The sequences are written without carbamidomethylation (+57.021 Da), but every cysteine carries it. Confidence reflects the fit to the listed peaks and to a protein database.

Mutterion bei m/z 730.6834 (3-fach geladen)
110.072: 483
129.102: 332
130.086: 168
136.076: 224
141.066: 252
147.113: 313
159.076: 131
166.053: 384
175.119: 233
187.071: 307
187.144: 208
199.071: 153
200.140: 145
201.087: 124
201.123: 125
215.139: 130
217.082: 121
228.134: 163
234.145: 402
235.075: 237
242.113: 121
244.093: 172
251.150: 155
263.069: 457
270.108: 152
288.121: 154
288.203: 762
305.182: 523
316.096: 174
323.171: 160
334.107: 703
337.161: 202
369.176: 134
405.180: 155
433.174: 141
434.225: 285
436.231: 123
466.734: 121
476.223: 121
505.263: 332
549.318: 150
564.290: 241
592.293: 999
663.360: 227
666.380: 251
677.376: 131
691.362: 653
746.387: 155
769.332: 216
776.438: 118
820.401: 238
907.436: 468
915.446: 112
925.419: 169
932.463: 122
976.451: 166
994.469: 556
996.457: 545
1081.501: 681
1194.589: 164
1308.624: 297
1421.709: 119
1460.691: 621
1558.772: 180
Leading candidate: AN(deam)M(ox)VAQHLNLSSSEVSAEASK (confidence 98%)
Modified residues: deamidation on N2 and oxidation on M3 | Chemical formula: C89H148N26O36S | Precursor error: +0.6 ppm | Intensity explained: 71% | Bond coverage: 18 of 20 | Measured neutral mass: 2189.028 Da | Residues the ladder does not order: A1-N2, A5-Q6
Fragment assignments:
| m/z | ion |
|---|---|
| 147.11 | y1 |
| 234.15 | y2 |
| 305.18 | y3 |
| 434.23 | y4 |
| 505.26 | y5 |
| 592.29 | y6 |
| 691.36 | y7 |
| 820.40 | y8 |
| 907.44 | y9 |
| 994.47 | y10 |
| 1081.50 | y11 |
| 1194.59 | y12 |
| 1308.62 | y13 |
| 1421.71 | y14 |
| 1558.77 | y15 |
| 187.07 | b2 |
| 334.11 | b3 |
| 433.17 | b4 |
| 769.33 | b7 |
| 996.46 | b9 |
| 129.10 | y1-H2O |
| 130.09 | y1-NH3 |
| 976.45 | y10-H2O |
| 270.11 | b3-CH4SO |
| 316.10 | b3-H2O |
| 369.18 | b4-CH4SO |
| 932.46 | b9-CH4SO |
| 159.08 | a2 |
| 405.18 | a4 |
| 199.07 | internal SE-H2O |
| 200.14 | internal LN-CO |
| 201.09 | internal AE |
| 201.12 | internal LS |
| 217.08 | internal SE |
| 228.13 | internal LN |
| 235.08 | internal N(deam)M(ox)-CO |
| 251.15 | internal HL |
| 263.07 | internal N(deam)M(ox) |
| 288.12 | internal SAE |
| 337.16 | internal AQH |
| 436.23 | internal VAQH |
| 110.07 | Imm-H |

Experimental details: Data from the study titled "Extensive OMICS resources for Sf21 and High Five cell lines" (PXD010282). Organisms in this study: Spodoptera frugiperda and Trichoplusia ni. Experimental condition: strain: Sf21; material: cells; extract: tryptic peptides, high pH reversed-phase prefractionated; method: MaxQuant Andromeda peak list, HCD FTMS. Proteolysis was carried out with trypsin. Multiply charged fragments may be listed at their singly charged m/z, since the data were charge-deconvoluted.